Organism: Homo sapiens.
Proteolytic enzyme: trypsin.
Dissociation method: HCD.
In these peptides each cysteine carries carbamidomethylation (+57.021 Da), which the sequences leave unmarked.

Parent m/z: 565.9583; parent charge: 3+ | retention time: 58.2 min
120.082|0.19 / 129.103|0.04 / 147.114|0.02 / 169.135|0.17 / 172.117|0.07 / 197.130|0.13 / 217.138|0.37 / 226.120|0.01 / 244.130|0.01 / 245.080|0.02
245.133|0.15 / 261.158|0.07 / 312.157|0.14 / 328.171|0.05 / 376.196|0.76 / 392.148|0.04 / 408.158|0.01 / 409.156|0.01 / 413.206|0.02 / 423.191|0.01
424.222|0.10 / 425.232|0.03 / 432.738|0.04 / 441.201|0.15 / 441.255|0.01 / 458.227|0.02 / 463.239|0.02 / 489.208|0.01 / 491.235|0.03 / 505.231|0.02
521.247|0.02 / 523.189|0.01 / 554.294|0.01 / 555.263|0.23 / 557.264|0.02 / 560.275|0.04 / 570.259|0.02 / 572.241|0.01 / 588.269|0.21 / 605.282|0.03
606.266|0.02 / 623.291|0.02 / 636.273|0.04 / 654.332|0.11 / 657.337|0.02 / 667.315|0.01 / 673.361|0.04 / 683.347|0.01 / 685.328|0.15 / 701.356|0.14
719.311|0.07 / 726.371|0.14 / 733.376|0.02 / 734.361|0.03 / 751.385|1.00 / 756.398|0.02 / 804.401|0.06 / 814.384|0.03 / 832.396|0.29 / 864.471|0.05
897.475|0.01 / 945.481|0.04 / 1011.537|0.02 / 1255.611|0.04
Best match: MLPVDEFLPVMYNK [secure, 99%]
PTMs: none
Molecular formula: C79H122N16O21S2
Precursor mass error: +7.0 ppm
Matched intensity: 89%
Precursor neutral mass: 1694.853 Da
Assignments: 147.114 -> y1, 261.158 -> y2, 424.222 -> y3, 555.263 -> y4, 654.332 -> y5, 751.385 -> y6, 376.196 -> y6²⁺, 864.471 -> y7, 432.738 -> y7²⁺, 1011.537 -> y8, 1255.611 -> y10, 726.371 -> y12²⁺, 245.133 -> b2, 441.255 -> b4, 685.328 -> b6, 832.396 -> b7, 945.481 -> b8, 129.103 -> y1-H2O, 244.130 -> y2-NH3, 734.361 -> y6-NH3, 667.315 -> b6-H2O, 814.384 -> b7-H2O, 217.138 -> a2, 804.401 -> a7, 169.135 -> int. PV-CO, 197.130 -> int. PV, 245.080 -> int. DE, 312.157 -> int. PVD, 328.171 -> int. PVM, 392.148 -> int. DEF, 409.156 -> int. MYN, 441.201 -> int. PVDE, 491.235 -> int. PVMY, 505.231 -> int. DEFL, 588.269 -> int. PVDEF, 605.282 -> int. PVMYN, 701.356 -> int. PVDEFL, 120.082 -> imm(F)